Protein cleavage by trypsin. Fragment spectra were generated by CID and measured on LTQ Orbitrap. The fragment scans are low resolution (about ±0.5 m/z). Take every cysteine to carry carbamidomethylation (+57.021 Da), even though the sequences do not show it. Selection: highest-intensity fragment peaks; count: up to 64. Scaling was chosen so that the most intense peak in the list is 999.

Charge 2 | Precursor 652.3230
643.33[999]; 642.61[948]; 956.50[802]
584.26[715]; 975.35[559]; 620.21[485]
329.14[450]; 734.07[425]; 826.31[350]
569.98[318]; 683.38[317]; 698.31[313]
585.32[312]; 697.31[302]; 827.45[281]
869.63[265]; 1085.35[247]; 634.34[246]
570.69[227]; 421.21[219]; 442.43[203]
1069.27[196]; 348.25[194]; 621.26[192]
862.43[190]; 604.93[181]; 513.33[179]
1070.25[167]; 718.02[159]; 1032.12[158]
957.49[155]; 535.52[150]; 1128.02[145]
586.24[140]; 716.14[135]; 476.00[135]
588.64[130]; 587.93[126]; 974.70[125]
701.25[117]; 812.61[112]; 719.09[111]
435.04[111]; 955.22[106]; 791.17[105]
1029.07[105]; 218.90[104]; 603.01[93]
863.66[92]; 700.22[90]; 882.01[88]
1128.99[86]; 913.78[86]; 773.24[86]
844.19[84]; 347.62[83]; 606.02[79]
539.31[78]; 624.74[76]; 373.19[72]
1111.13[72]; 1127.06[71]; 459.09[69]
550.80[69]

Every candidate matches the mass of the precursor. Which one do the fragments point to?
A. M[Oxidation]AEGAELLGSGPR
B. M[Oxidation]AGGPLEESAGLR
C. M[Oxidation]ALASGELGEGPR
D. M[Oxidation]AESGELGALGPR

The answer is M[Oxidation]AESGELGALGPR, option D.

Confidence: high, 99%
Marked peaks: precursor-18^2 (643.33), y10 (956.50), b10 (975.35), y3 (329.14), b7 (734.07), y6 or y12-18^2 (569.98), y7 (683.38), y9 (869.63), y11 (1085.35), y4 (442.43), b3 (348.25), b9 (862.43), y5 (513.33), b7-18 (716.14), y8 (812.61), b4 (435.04), b8 (791.17), b2 (218.90), b8-18 (773.24), b9-18 (844.19)